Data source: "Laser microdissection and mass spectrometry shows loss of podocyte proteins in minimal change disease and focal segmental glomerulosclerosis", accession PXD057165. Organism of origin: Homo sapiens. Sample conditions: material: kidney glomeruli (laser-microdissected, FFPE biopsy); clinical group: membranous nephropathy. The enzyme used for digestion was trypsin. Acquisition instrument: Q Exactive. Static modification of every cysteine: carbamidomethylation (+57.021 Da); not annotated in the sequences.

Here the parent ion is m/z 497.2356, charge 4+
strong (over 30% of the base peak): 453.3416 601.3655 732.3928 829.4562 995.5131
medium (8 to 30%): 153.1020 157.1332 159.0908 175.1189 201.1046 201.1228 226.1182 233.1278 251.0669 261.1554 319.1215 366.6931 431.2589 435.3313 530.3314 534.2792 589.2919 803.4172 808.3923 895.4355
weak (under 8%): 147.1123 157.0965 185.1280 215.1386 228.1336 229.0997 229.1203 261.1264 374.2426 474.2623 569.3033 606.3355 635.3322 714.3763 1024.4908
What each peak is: 175.1189 (y1 +R), 534.2792 (y4 +CAK), 635.3322 (y5 +T), 732.3928 (y6 +P), 366.6931 (y6++), 895.4355 (y7 +Y), 1024.4908 (y8 +E), 714.3763 (y6-H2O), 159.0908 (imm. W)
Candidate: TTCWDGKLEYPTCAKR
Confidence: strong
Modifications: only the fixed ones
Molecular formula: C85H132N24O27S2
Theoretical neutral mass: 1984.9135 Da
Mass error: -0.1 ppm
Intensity explained: 26%
Bonds covered: 6 of 15
Neutral mass: 1984.913 Da